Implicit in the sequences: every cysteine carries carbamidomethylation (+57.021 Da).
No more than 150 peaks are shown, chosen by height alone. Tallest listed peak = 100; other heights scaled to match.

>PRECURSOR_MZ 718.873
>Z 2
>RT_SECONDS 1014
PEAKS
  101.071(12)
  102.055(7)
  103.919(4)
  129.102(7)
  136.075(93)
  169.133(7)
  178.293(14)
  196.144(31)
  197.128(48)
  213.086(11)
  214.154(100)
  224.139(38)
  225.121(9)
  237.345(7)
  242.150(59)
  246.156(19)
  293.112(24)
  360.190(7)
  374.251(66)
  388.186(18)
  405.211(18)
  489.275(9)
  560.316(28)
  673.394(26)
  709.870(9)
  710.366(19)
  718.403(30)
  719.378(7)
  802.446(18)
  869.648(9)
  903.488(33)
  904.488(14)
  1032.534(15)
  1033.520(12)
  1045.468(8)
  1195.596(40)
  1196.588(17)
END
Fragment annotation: 214.154 is a2, 136.075 is Imm-Y, 374.251 is y3, 242.150 is b2, 1195.596 is y10, 224.139 is b2-H2O, 903.488 is y8, 560.316 is y5, 673.394 is y6, 293.112 is internal YE, 710.366 is precursor-NH3++, 405.211 is b3, 802.446 is y7, 388.186 is b3-NH3, 1032.534 is y9, 904.488 is y8 iso1, 101.071 is a1, 709.870 is precursor-H2O++, 489.275 is y4, 225.121 is b2-NH3, 1045.468 is b9-H2O, 129.102 is y1-H2O, 102.055 is Imm-E
Match: QLYETELADARK
Match confidence: 0.99
Modified residues: none | Monoisotopic mass: 1435.7307 Da | Matched intensity: 75% | Backbone bonds with an ion: 8 of 11 | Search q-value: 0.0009 | Precursor neutral mass: 1435.731 Da | Stretches of unproven order: Q1-L2, A10-K12

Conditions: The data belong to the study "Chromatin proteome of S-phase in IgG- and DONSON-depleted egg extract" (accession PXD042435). Material from Xenopus laevis was analysed. Replicating chromatin from Xenopus laevis egg extract was isolated in mid S-phase to test the role of DONSON in DNA replication. Extract was immunodepleted with control IgG or DONSON antibodies, and the chromatin proteome was analysed by mass spectrometry after gel fractionation. Digestion: trypsin. MS/MS acquired on Orbitrap Fusion Lumos.